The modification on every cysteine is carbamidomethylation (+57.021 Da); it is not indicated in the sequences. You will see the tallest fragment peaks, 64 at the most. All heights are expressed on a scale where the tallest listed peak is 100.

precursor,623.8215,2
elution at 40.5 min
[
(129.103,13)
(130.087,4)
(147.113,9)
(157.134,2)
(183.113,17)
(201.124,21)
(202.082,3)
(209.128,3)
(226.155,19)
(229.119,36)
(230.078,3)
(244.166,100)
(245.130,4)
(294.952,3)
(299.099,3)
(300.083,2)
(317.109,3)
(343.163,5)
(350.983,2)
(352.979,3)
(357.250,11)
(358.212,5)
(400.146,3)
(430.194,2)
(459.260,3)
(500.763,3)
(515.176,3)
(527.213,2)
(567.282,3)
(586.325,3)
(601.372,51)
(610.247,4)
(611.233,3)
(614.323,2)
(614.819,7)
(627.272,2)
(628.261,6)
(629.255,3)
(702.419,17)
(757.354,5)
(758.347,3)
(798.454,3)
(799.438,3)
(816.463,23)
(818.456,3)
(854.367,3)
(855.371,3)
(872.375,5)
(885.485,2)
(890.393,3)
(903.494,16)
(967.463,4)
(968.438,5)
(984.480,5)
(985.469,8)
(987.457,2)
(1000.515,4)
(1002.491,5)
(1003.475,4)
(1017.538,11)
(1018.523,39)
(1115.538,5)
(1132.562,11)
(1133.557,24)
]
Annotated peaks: y(1) = 147.113, y(2) = 244.166, y(3) = 357.250, y(5) = 601.372, y(6) = 702.419, y(7) = 816.463, y(8) = 903.494, y(9) = 1017.538, y(10) = 1132.562, b(2) = 229.119, b(3) = 343.163, b(4) = 430.194, b(9) = 1002.491, y(1)-H2O = 129.103, y(1)-NH3 = 130.087, y(2)-H2O = 226.155, y(7)-H2O = 798.454, y(7)-NH3 = 799.438, y(8)-H2O = 885.485, y(9)-NH3 = 1000.515, y(9)-NH3++ = 500.763, y(10)-NH3 = 1115.538, b(5)-NH3 = 527.213, b(6)-H2O = 627.272, b(6)-NH3 = 628.261, b(8)-NH3 = 872.375, b(9)-H2O = 984.480, b(9)-NH3 = 985.469, a(2) = 201.124, precursor-H2O++ = 614.323, precursor-NH3++ = 614.819, int NS = 202.082, int DN = 230.078, int PF = 245.130, int DNS-H2O = 299.099, int DNS = 317.109, int PFL = 358.212, int TPFL = 459.260, y(10) isotope = 1133.557
Assignment: IDNSNTPFLPK picked at isotope +1
Confidence: 55%
Other contenders: IDN[Deamidated]SNTPFLPK, probability 30%
Protein match: Exosome complex component 10 (EXOSC10, Q01780)
Protein positions: 191-201
Taxon: Homo sapiens

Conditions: The biological source of the sample is Homo sapiens. The proteins underwent trypsin digestion. Peptide fragmentation: HCD.